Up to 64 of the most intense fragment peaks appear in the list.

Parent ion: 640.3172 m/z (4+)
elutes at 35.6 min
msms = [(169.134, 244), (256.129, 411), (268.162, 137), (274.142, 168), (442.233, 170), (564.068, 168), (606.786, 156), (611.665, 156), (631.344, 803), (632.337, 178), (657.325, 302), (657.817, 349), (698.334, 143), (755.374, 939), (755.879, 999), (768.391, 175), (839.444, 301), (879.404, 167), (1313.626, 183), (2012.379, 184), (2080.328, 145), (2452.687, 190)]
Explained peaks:
b3-H2O+: 256.129
b3+: 274.142
b5-H2O+: 442.233
y11++: 606.786
y6+: 631.344
y12++: 657.325
y13-NH3++: 698.334
y14++: 755.374
y14++ isotope: 755.879
y7+: 768.391
y8+: 839.444
y12+: 1313.626
ID: SSVVSVTSSSQPVTC(cam)NVAHPATNTK
ID confidence: 0.90
Formula: C105H176N32O40S
Explained intensity: 71%
Cleavages seen: 7 of 24
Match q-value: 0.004
Order taken from the database: S1-V3, V4-Q11, P12-V13, C15-V17, P20-K25

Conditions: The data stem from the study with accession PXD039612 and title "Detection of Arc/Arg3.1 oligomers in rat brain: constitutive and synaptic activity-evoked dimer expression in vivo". The analysed material came from Rattus norvegicus. Digestion enzyme: trypsin. Peptides were fragmented with HCD and the spectra were recorded on Orbitrap Exploris 480.